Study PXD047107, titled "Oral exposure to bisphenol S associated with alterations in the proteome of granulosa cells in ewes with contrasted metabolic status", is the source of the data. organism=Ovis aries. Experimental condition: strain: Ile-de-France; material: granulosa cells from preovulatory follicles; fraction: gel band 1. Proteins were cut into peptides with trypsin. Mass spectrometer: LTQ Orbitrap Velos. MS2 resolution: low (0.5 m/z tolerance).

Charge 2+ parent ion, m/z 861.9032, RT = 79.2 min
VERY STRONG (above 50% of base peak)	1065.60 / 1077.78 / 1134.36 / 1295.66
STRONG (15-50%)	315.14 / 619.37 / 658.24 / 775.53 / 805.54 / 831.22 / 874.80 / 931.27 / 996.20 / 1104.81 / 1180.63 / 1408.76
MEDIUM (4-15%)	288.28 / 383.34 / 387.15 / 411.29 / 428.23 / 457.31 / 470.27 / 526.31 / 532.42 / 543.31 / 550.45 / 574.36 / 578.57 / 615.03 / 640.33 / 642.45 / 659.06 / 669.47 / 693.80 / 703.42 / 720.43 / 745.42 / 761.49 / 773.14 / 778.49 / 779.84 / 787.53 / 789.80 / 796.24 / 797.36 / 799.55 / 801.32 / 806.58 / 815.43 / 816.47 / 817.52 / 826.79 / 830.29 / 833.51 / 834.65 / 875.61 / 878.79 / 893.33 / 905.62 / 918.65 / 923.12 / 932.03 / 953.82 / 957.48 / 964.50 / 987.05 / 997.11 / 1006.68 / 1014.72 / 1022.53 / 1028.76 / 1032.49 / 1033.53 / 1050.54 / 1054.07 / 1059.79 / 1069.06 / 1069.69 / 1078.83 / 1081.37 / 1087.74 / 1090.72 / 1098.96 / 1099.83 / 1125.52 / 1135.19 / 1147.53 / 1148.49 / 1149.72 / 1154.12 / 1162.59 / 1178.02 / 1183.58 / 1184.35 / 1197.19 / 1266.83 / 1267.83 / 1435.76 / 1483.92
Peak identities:
288.28,y(2) +LR
532.42,y(4) +ED
619.37,y(5) +S
805.54,y(6) +W
1065.60,y(8) +PY
1180.63,y(9) +D
1295.66,y(10) +D
1408.76,y(11) +L
761.49,y(12)++ +L
315.14,b(3) +NSL
428.23,b(4) +L
543.31,b(5) +D
918.65,b(8) +DPY
1435.76,b(12)
787.53,y(6)-H2O
1162.59,y(9)-H2O
411.29,b(4)-NH3
526.31,b(5)-NH3
640.33,b(6)-H2O
806.58,y(6) iso1
Possible sequences:
1) NSLLDDPYWSEDLR, 0.99
Modified residues: none
Theoretical neutral mass: 1721.7897 Da
Share of listed intensity explained: 35%
Bond coverage: 9 of 13
Precursor neutral mass: 1721.792 Da
Residues whose order the peaks leave open: N1-S2, P7-Y8, E11-D12, L13-R14